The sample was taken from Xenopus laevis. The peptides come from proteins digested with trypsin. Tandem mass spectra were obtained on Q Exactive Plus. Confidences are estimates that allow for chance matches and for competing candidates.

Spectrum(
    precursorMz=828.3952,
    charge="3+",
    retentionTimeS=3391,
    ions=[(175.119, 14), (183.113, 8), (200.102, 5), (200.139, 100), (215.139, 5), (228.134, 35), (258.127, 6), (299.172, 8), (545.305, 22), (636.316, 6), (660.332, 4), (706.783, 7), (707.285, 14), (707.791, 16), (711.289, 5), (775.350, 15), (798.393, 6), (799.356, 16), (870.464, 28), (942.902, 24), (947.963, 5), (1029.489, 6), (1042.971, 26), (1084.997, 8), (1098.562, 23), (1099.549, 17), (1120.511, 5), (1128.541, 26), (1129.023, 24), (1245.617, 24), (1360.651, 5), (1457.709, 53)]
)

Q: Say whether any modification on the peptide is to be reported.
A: The answer is no.

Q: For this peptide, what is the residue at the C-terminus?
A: R, that is, arginine.

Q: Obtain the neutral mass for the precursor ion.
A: Using (m/z − 1.00728) × 3, the mass is 2482.164 Da.

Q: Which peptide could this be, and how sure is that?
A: NIAQYNANHPDFPMPIDQLER
Assignment confidence: 99%

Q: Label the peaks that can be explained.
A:
a2 200.139
y12 1457.709
b2 228.134
y7 870.464
y19(2+) 1128.541
y10 1245.617
y9 1098.562
y4 545.305
y1 175.119
b3 299.172
y11 1360.651
AQ internal 200.102
y5 660.332